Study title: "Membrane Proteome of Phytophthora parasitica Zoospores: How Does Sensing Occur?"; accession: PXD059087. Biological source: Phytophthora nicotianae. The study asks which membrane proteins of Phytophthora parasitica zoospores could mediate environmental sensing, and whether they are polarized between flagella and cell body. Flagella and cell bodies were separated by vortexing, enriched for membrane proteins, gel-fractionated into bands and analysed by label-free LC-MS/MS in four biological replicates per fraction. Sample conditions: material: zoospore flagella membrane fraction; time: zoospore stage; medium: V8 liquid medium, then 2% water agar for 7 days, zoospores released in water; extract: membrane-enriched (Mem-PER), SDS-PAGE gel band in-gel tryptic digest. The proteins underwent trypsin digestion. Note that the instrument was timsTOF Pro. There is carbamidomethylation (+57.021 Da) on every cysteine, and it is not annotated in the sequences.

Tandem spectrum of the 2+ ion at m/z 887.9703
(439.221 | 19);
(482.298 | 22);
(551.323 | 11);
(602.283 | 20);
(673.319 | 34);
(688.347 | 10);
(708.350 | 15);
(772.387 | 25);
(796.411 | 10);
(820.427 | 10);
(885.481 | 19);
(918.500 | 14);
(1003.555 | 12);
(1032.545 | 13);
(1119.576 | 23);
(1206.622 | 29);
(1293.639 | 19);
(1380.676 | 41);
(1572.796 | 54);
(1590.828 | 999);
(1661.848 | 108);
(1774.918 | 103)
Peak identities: 439.221 y3; 482.298 b5; 551.323 b6-H2O; 602.283 y4; 673.319 y5; 772.387 y6; 885.481 y7; 1003.555 b10; 1032.545 y8; 1119.576 y9; 1206.622 y10; 1293.639 y11; 1380.676 y12; 1572.796 y14-H2O; 1590.828 y14; 1661.848 y15
Proposed sequence: IAPLSSSSFIVAYYEK, 0.99
Error: +4.0 ppm | Bond coverage: 12 of 15 | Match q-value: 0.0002 | Precursor neutral mass: 1773.926 Da | Termini: one end was not made by the enzyme | Order taken from the database: P3-L4, Y14-K16